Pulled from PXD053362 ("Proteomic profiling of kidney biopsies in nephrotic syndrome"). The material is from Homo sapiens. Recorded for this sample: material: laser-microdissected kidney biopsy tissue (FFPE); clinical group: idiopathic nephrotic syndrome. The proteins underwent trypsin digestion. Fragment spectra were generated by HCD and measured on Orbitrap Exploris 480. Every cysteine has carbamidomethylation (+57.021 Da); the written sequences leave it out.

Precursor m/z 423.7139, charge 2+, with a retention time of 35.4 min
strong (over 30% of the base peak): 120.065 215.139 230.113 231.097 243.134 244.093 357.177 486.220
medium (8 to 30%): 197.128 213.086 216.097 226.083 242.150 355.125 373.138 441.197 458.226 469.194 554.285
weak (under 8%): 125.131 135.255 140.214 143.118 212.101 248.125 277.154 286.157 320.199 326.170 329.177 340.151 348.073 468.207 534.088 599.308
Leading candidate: LENEIQT
Conf.: 0.95
Chemical formula: C35H59N9O15 | Monoisotopic mass: 845.4131 Da | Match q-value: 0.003 | Protein: Keratin, type I cytoskeletal 10 (KRT10, P13645) | Residues: 442-448 | Organism: Homo sapiens | Cleavage: one end was not made by the enzyme | Order not fixed by the main ion series: L1-E2
Annotated peaks: {"120.065": "y_1", "215.139": "a_2", "216.097": "internal-EN-28", "226.083": "internal-EN-18", "230.113": "y_2-18", "231.097": "y_2-17", "242.150": "internal-IQ", "243.134": "b_2", "244.093": "internal-EN", "248.125": "y_2", "340.151": "b_3-17", "355.125": "internal-ENE-18", "357.177": "b_3", "373.138": "internal-ENE", "458.226": "a_4", "468.207": "b_4-18", "469.194": "b_4-17", "486.220": "b_4", "599.308": "b_5"}